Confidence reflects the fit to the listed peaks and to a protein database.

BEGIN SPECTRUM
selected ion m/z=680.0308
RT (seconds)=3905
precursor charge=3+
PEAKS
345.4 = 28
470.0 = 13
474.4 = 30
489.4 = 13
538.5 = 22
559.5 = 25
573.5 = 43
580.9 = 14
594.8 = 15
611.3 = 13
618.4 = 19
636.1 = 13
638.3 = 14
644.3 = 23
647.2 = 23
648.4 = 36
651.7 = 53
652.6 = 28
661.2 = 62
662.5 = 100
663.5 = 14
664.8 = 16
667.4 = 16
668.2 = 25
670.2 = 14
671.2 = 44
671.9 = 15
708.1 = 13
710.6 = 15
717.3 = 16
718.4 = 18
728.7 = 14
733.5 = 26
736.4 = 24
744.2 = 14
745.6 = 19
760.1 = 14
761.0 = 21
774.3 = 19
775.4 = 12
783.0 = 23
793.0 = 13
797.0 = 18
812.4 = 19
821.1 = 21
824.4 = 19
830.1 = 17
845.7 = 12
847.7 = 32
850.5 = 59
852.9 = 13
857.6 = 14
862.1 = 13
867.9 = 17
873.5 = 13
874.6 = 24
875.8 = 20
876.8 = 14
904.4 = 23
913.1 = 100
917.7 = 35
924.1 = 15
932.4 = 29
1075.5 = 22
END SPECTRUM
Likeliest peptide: NVALQEEKYINYVEGLR, probable
Modified residues: none | Intensity explained: 31% | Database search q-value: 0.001 | Measured neutral mass: 2037.071 Da | Order taken from the database: N1-V2, A3-L4, Q5-Y9, G15-R17
Assigned peaks: 345.4 y3; 474.4 y4; 538.5 b9^2+; 573.5 y5; 651.7 b11^2+; 733.5 b12^2+; 736.4 y6; 783.0 b13^2+; 821.1 y13^2+; 847.7 b14^2+; 850.5 y7; 913.1 y15^2+; 1075.5 b9

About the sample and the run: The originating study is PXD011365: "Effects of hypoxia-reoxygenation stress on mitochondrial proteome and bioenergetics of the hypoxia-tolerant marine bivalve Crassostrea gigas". Sample: Magallana gigas. The sample: material: gill mitochondria. Cleaved with trypsin. Ions fragmented via CID. Low-resolution MS/MS; allow 0.5 m/z on fragment masses.